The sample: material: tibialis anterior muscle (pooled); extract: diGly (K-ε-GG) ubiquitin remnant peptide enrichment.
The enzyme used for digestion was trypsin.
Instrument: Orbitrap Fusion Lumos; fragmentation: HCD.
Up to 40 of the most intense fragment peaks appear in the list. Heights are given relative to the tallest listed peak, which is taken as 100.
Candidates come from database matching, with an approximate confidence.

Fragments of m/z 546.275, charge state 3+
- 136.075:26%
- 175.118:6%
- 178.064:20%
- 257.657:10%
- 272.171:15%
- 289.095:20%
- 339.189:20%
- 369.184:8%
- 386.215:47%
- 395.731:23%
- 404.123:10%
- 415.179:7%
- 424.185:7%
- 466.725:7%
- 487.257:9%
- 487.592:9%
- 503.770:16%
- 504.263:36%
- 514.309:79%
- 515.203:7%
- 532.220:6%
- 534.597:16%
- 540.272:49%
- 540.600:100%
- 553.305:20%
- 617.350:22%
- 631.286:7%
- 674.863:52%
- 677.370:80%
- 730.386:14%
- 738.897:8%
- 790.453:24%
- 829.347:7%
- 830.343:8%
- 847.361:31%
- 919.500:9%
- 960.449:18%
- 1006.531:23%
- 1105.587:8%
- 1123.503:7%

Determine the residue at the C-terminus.
It is arginine (R).

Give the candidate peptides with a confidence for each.
C[Carbamidomethyl]QDKVSELYKNPR - 0.99

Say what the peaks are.
136.075: Y immonium; 175.118: y1; 257.657: y4++; 272.171: y2; 289.095: b2; 339.189: y5++; 369.184: y3-NH3; 386.215: y3; 395.731: y6++; 404.123: b3; 415.179: b7-H2O++; 424.185: b7++; 503.770: y8++; 514.309: y4; 532.220: b4; 540.272: parent-H2O+++; 540.600: parent-NH3+++; 553.305: y9++; 617.350: y10++; 631.286: b5; 674.863: y11++; 677.370: y5; 730.386: y12-NH3++; 738.897: y12++; 790.453: y6; 829.347: b7-H2O; 830.343: b7-NH3; 847.361: b7; 919.500: y7; 960.449: b8; 1006.531: y8; 1105.587: y9; 1123.503: b9